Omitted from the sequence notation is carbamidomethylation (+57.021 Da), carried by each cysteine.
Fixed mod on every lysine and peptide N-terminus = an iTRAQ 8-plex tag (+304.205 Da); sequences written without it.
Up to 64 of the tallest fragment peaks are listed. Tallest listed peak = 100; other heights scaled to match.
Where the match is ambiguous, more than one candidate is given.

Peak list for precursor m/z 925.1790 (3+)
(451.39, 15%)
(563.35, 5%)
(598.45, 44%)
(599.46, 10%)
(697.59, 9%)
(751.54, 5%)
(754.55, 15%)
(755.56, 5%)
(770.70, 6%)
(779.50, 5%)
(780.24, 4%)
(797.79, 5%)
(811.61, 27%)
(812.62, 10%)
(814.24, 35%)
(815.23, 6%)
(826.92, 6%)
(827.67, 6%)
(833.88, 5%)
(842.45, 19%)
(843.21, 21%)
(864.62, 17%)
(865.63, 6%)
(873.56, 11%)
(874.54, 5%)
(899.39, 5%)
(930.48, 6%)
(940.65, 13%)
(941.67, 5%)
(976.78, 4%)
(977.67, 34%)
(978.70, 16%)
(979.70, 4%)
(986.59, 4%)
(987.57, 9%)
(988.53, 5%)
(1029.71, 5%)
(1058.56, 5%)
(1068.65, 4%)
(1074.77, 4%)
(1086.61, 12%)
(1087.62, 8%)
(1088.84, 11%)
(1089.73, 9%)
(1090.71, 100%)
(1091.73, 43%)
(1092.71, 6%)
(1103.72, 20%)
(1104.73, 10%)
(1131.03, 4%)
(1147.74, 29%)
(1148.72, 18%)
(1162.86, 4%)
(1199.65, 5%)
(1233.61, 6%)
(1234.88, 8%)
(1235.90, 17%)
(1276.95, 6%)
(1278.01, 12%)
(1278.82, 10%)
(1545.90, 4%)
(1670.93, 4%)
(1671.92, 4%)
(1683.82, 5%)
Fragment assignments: 451.39 -> y1 +K, 598.45 -> y2 +F, 697.59 -> y3 +V, 754.55 -> y4 +G, 811.61 -> y5 +G, 940.65 -> y6 +E, 1103.72 -> y7 +Y, 814.24 -> y12 2+, 842.45 -> y13 2+ +G, 751.54 -> b3 +W[Dioxidation]EV, 864.62 -> b4 +L, 977.67 -> b5 +I, 1090.71 -> b6 +I, 1147.74 -> b7 +G, 779.50 -> b11 2+, 1670.93 -> b12 +L, 1088.84 -> b17 2+, 1086.61 -> y7-NH3, 770.70 -> b11-H2O 2+, 599.46 -> y2 13C, 755.56 -> y4 13C, 812.62 -> y5 13C, 865.63 -> b4 13C, 941.67 -> y6 13C, 978.70 -> b5 13C, 1087.62 -> y7-NH3 13C, 1091.73 -> b6 13C, 1104.73 -> y7 13C, 1148.72 -> b7 13C, 1671.92 -> b12 13C
Possible identities:
1) W[Dioxidation]EVLIIGPPDTLYEGGVFK: 85%
2) anything else: 15%
Modified residues: dioxidation on W1
Chemical formula: C117[13C]14H201N27[15N]2O36
Theoretical neutral mass: 2772.5199 Da
Mass error: -1.7 ppm
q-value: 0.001
Measured neutral mass: 2772.515 Da

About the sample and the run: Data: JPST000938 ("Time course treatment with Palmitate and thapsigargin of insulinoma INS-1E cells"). The sample material stems from Rattus rattus. enzyme=trypsin. Instrument used: LTQ Orbitrap Velos. Fragmentation used: CID. Fragment masses are of low resolution, good to about 0.5 m/z.